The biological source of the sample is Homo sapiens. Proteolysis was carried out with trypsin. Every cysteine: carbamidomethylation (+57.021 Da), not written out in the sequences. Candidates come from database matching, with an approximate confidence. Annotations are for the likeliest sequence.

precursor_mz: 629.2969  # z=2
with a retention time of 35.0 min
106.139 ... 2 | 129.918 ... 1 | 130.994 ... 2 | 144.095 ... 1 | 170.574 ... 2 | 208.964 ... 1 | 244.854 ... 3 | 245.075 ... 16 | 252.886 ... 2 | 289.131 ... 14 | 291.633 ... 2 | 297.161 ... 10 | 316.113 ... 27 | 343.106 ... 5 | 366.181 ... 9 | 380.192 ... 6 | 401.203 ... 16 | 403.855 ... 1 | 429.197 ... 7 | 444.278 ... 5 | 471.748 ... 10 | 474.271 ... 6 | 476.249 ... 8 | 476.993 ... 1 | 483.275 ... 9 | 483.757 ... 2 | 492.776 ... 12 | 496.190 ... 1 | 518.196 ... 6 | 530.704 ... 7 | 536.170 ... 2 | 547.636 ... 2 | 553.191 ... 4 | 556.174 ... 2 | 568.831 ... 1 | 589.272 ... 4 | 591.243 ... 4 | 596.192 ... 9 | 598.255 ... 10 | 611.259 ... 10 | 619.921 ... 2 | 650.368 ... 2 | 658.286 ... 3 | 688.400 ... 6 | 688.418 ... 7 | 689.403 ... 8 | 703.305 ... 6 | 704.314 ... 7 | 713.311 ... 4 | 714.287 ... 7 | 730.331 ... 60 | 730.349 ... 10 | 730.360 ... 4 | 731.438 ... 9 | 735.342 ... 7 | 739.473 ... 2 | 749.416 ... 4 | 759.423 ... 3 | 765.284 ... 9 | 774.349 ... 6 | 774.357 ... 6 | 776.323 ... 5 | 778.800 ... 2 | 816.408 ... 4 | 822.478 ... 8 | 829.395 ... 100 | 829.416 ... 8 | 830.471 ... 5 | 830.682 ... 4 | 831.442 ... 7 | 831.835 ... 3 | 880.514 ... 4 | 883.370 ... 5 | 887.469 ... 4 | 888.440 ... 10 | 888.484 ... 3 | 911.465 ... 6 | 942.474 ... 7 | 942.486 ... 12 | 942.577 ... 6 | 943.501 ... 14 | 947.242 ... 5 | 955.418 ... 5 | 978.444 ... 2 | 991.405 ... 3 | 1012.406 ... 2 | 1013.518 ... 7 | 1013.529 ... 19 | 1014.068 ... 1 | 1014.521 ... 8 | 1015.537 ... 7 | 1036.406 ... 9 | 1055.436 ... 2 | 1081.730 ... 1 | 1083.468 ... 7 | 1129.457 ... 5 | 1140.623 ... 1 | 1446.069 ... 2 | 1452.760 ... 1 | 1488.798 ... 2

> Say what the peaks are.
{"829.395": "y6", "730.331": "y5", "316.113": "b3", "245.075": "b2", "401.203": "a4", "942.486": "y7", "471.748": "y7^2", "1014.521": "y8 isotope", "429.197": "b4", "1083.468": "b9", "1013.518": "y8", "955.418": "b8", "713.311": "y5-17"}

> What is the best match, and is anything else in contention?
1. DEAIVY(+79.97)LAQR: almost certain, 99%

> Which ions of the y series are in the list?
y5, y6, y7 and y8.

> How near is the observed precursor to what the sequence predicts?
Since the calculated m/z is 629.2974, the error works out to -0.8 ppm.

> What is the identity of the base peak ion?
The annotation at m/z 829.395 is y6, which stands for the last 6 residues (VYLAQR), charge 1+.